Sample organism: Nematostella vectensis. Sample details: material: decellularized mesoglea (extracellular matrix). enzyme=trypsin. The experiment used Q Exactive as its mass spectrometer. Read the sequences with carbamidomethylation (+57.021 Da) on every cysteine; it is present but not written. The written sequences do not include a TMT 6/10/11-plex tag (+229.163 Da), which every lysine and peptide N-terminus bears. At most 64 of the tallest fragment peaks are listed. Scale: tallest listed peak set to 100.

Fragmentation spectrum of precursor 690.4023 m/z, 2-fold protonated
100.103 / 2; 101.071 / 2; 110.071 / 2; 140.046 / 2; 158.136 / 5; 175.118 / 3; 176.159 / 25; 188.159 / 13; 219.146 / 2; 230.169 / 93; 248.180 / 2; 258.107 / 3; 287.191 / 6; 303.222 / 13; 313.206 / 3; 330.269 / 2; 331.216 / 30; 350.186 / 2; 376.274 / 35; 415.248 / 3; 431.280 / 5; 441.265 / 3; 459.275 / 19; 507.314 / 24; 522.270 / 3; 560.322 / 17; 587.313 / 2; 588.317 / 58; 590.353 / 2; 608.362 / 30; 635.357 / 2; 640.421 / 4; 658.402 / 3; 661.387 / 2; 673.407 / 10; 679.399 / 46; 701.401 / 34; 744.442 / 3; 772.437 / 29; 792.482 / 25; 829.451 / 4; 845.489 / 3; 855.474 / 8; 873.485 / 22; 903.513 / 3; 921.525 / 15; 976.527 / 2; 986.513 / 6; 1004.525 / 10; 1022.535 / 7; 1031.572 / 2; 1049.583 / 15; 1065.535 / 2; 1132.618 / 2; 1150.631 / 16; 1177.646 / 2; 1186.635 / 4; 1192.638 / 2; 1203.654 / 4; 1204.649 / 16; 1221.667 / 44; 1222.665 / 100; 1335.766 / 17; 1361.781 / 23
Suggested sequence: TQEIATMK, very high, 99%
Modified residues: only the fixed ones
Calculated mass: 1378.7896 Da
Precursor mass error: +0.3 ppm
Matched intensity: 64%
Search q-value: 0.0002
Organism: Nematostella vectensis
Measured neutral mass: 1378.790 Da
Order taken from the database: none
Fragment ions: 101.071 Imm-Q | 230.169 whole tag | 258.107 QE internal | 303.222 a1 | 331.216 b1 | 376.274 y1 | 431.280 a2 | 441.265 b2-H2O | 459.275 b2 | 507.314 y2 | 560.322 a3 | 588.317 b3 | 590.353 y3-H2O | 608.362 y3 | 661.387 y4-H2O | 673.407 a4 | 679.399 y4 | 701.401 b4 | 744.442 a5 | 772.437 b5 | 792.482 y5 | 845.489 a6 | 855.474 b6-H2O | 873.485 b6 | 903.513 y6-H2O | 921.525 y6 | 976.527 a7 | 986.513 b7-H2O | 1004.525 b7 | 1031.572 y7-H2O | 1049.583 y7